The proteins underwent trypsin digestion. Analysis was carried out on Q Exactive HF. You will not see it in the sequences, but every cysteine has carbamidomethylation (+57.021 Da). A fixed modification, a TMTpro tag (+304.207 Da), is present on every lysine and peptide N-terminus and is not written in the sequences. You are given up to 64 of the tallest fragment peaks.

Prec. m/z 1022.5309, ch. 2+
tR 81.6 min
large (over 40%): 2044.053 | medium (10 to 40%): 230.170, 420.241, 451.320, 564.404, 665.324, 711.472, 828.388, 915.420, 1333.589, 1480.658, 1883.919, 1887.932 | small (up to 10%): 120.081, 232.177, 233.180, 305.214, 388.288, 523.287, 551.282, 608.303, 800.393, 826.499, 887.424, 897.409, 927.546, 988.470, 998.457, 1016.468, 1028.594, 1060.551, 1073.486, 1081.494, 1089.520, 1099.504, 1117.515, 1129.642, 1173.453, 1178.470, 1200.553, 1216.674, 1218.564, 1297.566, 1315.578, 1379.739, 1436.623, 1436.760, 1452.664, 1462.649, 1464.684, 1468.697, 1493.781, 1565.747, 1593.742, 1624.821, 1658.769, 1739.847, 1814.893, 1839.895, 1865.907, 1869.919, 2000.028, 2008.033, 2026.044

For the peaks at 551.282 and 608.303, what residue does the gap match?
The distance between the peaks is 57.021, which fits the residue mass of glycine (G), 57.021.

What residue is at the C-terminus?
Lysine, written K.

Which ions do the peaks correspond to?
m/z 451.320: y1 +K
m/z 564.404: y2 +I
m/z 711.472: y3 +F
m/z 826.499: y4 +D
m/z 927.546: y5 +T
m/z 1028.594: y6 +T
m/z 1129.642: y7 +T
m/z 1216.674: y8 +S
m/z 1379.739: y9 +Y
m/z 1436.760: y10 +G
m/z 1493.781: y11 +G
m/z 1624.821: y12 +M
m/z 420.241: b1 +D
m/z 551.282: b2 +M
m/z 608.303: b3 +G
m/z 665.324: b4 +G
m/z 828.388: b5 +Y
m/z 915.420: b6 +S
m/z 1016.468: b7 +T
m/z 1117.515: b8 +T
m/z 1218.564: b9 +T
m/z 1333.589: b10 +D
m/z 1480.658: b11 +F
m/z 1593.742: b12 +I
m/z 897.409: b6-H2O
m/z 998.457: b7-H2O
m/z 1099.504: b8-H2O
m/z 1200.553: b9-H2O
m/z 1315.578: b10-H2O
m/z 1462.649: b11-H2O
m/z 523.287: a2
m/z 800.393: a5
m/z 887.424: a6
m/z 988.470: a7
m/z 1089.520: a8
m/z 1452.664: a11
m/z 1565.747: a12
m/z 2044.053: precursor
m/z 120.081: Imm-F
m/z 305.214: whole tag

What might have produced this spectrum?
DMGGYSTTTDFIK (firm, 99%)

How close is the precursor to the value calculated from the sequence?
Theoretical m/z 1022.5313; mass error -0.4 ppm.